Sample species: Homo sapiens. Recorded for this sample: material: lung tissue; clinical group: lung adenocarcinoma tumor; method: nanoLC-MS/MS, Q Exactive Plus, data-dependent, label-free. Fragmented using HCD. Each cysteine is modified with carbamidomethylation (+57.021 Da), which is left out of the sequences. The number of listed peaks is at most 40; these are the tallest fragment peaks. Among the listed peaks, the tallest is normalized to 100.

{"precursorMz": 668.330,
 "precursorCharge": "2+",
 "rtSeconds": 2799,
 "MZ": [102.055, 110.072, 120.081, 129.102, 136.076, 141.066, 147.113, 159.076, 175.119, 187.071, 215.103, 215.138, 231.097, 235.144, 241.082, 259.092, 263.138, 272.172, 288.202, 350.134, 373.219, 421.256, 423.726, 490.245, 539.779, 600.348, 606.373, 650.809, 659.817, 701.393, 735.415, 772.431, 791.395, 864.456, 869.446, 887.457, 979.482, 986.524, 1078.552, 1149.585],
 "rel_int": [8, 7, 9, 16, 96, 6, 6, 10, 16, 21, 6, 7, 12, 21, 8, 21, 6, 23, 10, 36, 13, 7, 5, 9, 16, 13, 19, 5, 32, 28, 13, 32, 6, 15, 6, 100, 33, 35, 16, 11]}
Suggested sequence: GEYVDATNLTPR
Estimated probability: 0.99
Modified residues: none
Molecular formula: C57H90N16O21
Theoretical neutral mass: 1334.6466 Da
Bond coverage: 9 of 11
Species: Homo sapiens
Residues the ladder does not order: G1-E2, N8-L9
Marked peaks: 887.457 y(8) | 136.076 imm(Y) | 350.134 b(3) | 986.524 y(9) | 772.431 y(7) | 659.817 p-NH3++ | 701.393 y(6) | 272.172 y(2) | 235.144 int YV-CO | 187.071 b(2) | 175.119 y(1) | 600.348 y(5) | 373.219 y(3) | 1149.585 y(10) | 159.076 a(2) | 102.055 imm(E) | 215.138 int LT | 869.446 y(8)-H2O | 263.138 int YV | 215.103 int VD